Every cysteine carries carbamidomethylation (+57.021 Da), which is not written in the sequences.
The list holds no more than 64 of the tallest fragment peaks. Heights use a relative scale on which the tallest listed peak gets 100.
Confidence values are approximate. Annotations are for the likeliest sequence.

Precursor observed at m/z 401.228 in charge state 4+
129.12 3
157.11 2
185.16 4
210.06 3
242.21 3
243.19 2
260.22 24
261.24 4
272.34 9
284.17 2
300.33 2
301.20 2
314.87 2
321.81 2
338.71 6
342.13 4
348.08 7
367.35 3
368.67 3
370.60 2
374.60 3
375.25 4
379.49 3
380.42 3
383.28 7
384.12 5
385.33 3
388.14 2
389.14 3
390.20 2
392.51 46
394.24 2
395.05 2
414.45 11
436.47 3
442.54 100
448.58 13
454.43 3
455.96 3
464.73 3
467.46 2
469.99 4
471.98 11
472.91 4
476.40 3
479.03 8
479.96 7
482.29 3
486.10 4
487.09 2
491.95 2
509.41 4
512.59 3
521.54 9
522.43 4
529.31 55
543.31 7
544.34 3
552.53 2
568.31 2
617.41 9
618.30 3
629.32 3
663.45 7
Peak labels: y2 (260.22) | b12(3+) or y12-H2O(3+) (448.58) | y8(2+) (414.45) | b8-H2O(2+) (471.98) | b9-H2O(2+) (521.54) | y5(2+) (272.34) | y9(2+) (479.03) | y3 (375.25)
Candidate sequences:
  QLKEFEGKVPADIK - very high
Chemical formula: C73H120N18O22; Theoretical neutral mass: 1600.8825 Da; Intensity explained: 19%; Bond coverage: 5 of 13; Neutral mass: 1600.883 Da; Order not fixed by the main ion series: Q1-F5, G7-V9, P10-A11, I13-K14

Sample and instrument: Sample origin: Chlamydomonas reinhardtii. The sample: run type: fraction series; strain: UTEX 2337 (cell wall-less); material: whole cells; extract: nuclear extract (CelLytic PN kit); method: size exclusion fractionation (BioSep-SEC-s4000), Orbitrap Fusion; fraction: 27. Proteins were subjected to digestion with trypsin. Expect fragment mass errors of up to 0.5 m/z.